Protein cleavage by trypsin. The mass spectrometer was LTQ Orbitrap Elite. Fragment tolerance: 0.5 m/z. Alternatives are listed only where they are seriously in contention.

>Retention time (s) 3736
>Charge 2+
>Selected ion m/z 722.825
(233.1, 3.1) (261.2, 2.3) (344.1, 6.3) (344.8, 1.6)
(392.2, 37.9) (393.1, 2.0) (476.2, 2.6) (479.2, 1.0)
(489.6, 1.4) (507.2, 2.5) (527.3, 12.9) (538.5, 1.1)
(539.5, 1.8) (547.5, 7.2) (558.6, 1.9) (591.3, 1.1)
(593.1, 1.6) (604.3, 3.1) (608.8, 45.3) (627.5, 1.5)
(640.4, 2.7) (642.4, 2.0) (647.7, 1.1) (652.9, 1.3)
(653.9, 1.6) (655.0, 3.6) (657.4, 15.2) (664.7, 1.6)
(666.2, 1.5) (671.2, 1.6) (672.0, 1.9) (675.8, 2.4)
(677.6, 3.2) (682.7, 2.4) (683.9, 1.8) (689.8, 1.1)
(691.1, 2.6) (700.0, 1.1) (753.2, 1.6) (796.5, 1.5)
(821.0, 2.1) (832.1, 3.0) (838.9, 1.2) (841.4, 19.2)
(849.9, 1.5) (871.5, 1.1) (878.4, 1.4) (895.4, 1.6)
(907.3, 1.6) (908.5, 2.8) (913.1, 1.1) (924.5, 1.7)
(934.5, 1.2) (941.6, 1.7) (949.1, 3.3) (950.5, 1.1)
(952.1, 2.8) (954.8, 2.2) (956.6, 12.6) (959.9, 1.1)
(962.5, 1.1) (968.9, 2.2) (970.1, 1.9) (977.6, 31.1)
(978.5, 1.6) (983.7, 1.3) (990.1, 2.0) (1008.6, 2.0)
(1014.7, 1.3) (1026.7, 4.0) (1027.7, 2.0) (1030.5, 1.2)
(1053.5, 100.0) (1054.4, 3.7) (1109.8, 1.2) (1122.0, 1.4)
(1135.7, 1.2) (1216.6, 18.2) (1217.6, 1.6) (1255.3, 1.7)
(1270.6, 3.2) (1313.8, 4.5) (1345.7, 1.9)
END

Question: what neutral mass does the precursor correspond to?
Result 1443.635 Da; calc: (m/z − 1.00728) × 2.

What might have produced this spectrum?
MPYPDMYQMLR (prob. 99%)

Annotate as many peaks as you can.
* 547.5 = y4
* 841.4 = y6 +MY
* 956.6 = y7 +D
* 1053.5 = y8 +P
* 527.3 = y8^2+
* 1216.6 = y9 +Y
* 608.8 = y9^2+
* 1313.8 = y10 +P
* 657.4 = y10^2+
* 392.2 = b3 +MPY
* 604.3 = b5 +PD
* 1026.7 = b8 +MYQ
* 1270.6 = b10 +ML
* 1008.6 = b8-H2O
* 393.1 = b3 iso1
* 1027.7 = b8 iso1
* 1054.4 = y8 iso1
* 1217.6 = y9 iso1

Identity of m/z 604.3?
The annotation at m/z 604.3 is b5, which stands for the first 5 residues (MPYPD), charge 1+.

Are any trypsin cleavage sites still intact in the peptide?
Missed sites: 0.